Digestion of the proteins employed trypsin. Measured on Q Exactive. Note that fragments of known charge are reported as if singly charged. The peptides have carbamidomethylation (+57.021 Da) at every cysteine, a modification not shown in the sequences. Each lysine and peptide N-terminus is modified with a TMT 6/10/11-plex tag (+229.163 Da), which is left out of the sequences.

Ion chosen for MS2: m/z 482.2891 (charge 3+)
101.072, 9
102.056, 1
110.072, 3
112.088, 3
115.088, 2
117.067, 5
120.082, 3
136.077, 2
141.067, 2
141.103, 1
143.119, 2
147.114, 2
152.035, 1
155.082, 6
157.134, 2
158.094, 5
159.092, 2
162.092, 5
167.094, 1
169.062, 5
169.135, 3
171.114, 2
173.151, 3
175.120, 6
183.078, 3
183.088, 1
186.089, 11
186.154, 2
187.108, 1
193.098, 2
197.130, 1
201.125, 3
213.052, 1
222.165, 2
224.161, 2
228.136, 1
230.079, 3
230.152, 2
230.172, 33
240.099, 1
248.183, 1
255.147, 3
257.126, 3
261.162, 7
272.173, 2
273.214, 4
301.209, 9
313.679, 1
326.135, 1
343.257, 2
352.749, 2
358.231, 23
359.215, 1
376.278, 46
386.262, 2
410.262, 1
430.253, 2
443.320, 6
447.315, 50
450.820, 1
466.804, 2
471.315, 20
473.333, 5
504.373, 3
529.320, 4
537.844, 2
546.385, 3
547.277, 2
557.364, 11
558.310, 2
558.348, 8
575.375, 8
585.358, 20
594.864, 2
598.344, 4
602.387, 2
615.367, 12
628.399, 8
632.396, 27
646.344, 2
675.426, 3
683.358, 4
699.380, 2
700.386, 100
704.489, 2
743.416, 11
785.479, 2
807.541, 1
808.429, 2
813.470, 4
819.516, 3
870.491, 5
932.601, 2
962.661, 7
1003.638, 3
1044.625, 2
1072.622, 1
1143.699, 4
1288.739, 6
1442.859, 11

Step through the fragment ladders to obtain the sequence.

From precursor m/z 482.2891 and charge 3+, the neutral mass comes to 1443.845 Da.

Reading from the C-terminal end, the y series starts at water plus a proton (19.018):
y1 376.278: +357.260 = K(+229.16)
y2 447.315: +71.037 = A
y3 575.375: +128.060 = Q
y4 632.396: +57.021 = G
Last y ion to whole peptide (MH+): 812.46 = an unassigned stretch

Reading the b ions from the N-terminus, with a proton (1.007) as the start:
b1 301.209: +300.202 = A with the terminal +229.16
b2 358.231: +57.022 = G
b3 471.315: +113.084 = L/I
b4 585.358: +114.043 = N
b5 700.386: +115.028 = D
b6 813.470: +113.084 = L/I
b7 870.491: +57.021 = G
Interval from the last b ion to the full peptide (MH+ less H2O): 556.35 = an unassigned stretch

The matching peptide is AGLNDLGQAK; 1443.845 Da is its calculated mass. Note that the steps do not separate L from I.

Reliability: 99%
Assignments:
mz,ion
101.072,Imm-Q
143.119,GL-CO internal
158.094,GQ-CO internal
171.114,GL internal
186.089,GQ internal
224.161,y2++
228.136,LN internal
230.079,ND internal
230.172,tag ion
257.126,GQA internal
273.214,a1+
301.209,b1+
358.231,b2+
376.278,y1+
443.320,a3+
447.315,y2+
471.315,b3+
557.364,y3-H2O+
558.348,y3-NH3+
575.375,y3+
585.358,b4+
615.367,y4-NH3+
632.396,y4+
683.358,b5-NH3+
700.386,b5+
785.479,a6+
813.470,b6+
870.491,b7+